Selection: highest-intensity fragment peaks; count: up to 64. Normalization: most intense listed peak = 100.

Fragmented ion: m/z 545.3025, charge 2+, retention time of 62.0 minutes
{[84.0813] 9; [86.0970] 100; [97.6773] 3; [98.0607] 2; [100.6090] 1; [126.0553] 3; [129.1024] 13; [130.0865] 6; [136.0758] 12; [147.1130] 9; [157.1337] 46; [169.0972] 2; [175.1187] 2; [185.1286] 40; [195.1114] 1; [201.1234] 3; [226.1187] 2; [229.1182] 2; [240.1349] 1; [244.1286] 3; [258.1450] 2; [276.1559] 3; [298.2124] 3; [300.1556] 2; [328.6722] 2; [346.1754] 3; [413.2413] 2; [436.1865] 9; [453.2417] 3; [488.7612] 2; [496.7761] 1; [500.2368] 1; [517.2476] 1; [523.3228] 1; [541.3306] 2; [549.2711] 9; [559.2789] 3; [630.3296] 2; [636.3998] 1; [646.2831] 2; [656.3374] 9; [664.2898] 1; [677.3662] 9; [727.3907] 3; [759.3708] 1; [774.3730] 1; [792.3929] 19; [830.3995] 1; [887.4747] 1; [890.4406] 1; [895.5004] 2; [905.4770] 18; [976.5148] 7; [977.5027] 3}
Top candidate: LALDKLC[Carbamidomethyl]EK (prob. 0.99)
Chemical formula: C47H84N12O15S
Bonds covered: 8 of 8
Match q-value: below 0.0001
Taxon: Leishmania tarentolae
Neutral mass: 1088.590 Da
Order not shown by the fragments: none
Interpreted peaks:
mz,ion
147.1130,y1 +K
276.1559,y2 +E
436.1865,y3 +C[Carbamidomethyl]
549.2711,y4 +L
677.3662,y5 +K
792.3929,y6 +D
905.4770,y7 +L
453.2417,y7 2+
976.5148,y8 +A
488.7612,y8 2+
185.1286,b2 +LA
298.2124,b3 +L
413.2413,b4 +D
541.3306,b5 +K
129.1024,y1-H2O
130.0865,y1-NH3
258.1450,y2-H2O
887.4747,y7-H2O
523.3228,b5-H2O
157.1337,a2
201.1234,internal LD-CO
229.1182,internal LD
244.1286,internal DK
300.1556,internal ALD
517.2476,internal DKLC[Carbamidomethyl]
84.0813,immonium K-NH3
86.0970,immonium L/I

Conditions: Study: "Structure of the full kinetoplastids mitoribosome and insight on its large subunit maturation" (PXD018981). The study covers Leishmania tarentolae and Trypanosoma cruzi cruzi. Proteolytic enzyme: trypsin. Spectra were acquired by HCD fragmentation; the instrument was Q Exactive.